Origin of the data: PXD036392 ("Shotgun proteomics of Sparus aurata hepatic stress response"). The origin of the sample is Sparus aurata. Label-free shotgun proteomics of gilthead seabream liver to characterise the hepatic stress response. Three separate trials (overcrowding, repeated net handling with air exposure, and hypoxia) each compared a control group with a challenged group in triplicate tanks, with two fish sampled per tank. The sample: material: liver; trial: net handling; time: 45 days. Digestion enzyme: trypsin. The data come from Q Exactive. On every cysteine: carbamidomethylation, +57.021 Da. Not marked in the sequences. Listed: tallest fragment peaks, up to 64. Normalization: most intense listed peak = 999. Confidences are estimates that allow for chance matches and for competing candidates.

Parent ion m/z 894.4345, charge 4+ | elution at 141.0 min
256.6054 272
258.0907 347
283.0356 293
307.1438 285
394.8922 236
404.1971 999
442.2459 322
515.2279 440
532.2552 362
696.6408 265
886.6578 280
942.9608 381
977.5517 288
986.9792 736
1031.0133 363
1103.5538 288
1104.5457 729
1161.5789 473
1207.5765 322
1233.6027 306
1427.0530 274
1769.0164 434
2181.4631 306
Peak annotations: y2 at 307.1438, y3 at 404.1971, y4 at 532.2552, y15^2+ at 942.9608, y20^2+ at 1207.5765, b10 at 1161.5789, y4-NH3 at 515.2279
Likeliest peptide: KFDLSQDVIDFTGHSLALYRTDEYLDQPCK
Est. probability: 0.60
Other contenders: something else, probability 0.40